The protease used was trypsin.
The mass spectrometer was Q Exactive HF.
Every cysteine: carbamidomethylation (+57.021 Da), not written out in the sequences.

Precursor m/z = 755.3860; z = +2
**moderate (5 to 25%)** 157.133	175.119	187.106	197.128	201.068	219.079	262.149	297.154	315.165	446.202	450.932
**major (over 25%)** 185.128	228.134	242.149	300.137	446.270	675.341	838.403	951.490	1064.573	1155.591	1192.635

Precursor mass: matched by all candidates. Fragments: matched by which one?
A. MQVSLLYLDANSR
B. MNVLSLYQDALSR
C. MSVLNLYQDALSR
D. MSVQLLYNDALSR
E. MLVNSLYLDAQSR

D

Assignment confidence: confident
Assignments: 175.12: y1 +R | 262.15: y2 +S | 446.27: y4 +AL | 675.34: y6 +ND | 838.40: y7 +Y | 951.49: y8 +L | 1064.57: y9 +L | 1192.64: y10 +Q | 219.08: b2 +MS | 446.20: b4 +VQ | 201.07: b2-H2O | 300.14: b3-H2O | 157.13: internal AL-CO | 185.13: internal AL | 187.11: internal SV | 228.13: internal VQ | 242.15: internal QL | 297.15: internal SVQ-H2O | 315.17: internal SVQ